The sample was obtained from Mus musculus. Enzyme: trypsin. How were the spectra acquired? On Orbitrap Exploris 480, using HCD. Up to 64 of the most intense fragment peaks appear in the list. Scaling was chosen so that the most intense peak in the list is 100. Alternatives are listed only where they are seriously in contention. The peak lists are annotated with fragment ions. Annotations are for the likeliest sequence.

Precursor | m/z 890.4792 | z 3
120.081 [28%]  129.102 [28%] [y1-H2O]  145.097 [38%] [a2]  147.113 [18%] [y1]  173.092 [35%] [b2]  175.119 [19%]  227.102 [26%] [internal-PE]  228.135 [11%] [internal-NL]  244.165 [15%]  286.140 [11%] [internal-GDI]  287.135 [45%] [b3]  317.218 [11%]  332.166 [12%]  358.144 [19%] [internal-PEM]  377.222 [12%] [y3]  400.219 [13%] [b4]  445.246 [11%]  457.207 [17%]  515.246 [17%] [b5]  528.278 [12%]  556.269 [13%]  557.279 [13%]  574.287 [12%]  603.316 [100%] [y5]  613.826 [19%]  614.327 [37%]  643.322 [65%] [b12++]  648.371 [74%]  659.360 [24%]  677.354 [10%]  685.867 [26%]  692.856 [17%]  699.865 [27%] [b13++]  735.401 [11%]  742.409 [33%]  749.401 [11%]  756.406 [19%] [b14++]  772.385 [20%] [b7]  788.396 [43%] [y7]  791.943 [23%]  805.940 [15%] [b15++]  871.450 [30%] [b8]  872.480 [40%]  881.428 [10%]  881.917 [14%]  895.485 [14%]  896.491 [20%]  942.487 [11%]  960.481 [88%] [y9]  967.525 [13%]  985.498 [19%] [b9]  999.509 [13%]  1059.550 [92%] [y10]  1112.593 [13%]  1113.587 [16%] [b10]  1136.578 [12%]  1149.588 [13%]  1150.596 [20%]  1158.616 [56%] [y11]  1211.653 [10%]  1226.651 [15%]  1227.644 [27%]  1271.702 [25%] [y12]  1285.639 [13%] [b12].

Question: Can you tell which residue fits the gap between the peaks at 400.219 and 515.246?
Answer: With a residue mass of 115.027, aspartate (D) matches the gap of 115.027.

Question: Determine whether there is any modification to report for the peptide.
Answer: Negative.

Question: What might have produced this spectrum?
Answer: TANLDKEVNKGDILVVATGQPEMVK (confidence 99%)

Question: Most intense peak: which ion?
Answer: The identity of the m/z 603.316 peak is y5: the last 5 residues (PEMVK), charge 1+.

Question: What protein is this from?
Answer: C-1-tetrahydrofolate synthase, cytoplasmic (Mthfd1, Q922D8), residues 199 to 223.

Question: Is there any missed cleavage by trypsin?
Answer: Total missed: 2 (after K6 and K10).